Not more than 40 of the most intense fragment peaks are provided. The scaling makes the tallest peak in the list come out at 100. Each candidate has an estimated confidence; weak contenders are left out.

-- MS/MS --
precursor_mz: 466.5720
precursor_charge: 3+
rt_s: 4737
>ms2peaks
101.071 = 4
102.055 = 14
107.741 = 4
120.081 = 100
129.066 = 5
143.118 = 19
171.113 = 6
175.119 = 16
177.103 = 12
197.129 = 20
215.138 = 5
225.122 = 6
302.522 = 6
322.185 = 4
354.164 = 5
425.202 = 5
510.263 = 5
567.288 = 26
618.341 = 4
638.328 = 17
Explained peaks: 175.119 y1 +R | 322.185 y2 +F | 510.263 y4 +ST | 567.288 y5 +G | 638.328 y6 +A | 225.122 b2-18 | 354.164 b3-18 | 425.202 b4-18 | 102.055 a1 | 215.138 a2 | 101.071 int AG-28 | 129.066 int AG | 143.118 int LG-28 | 171.113 int LG | 120.081 imm(F)
Best hit: EIEALGFAGSTFR
Reliability: high
Alternative assignments: n/a
Mods: none | Chemical formula: C63H96N16O20 | Bond coverage: 5 of 12 | Protein match: ATP phosphoribosyltransferase (hisG, A0AAJ5VED9) | Neutral mass: 1396.694 Da

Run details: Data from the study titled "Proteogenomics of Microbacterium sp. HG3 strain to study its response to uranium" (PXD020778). The sample was taken from Microbacterium sp. Sample details: strain: HG3. Peptides were generated by digestion with trypsin. Spectrometer: Q Exactive HF.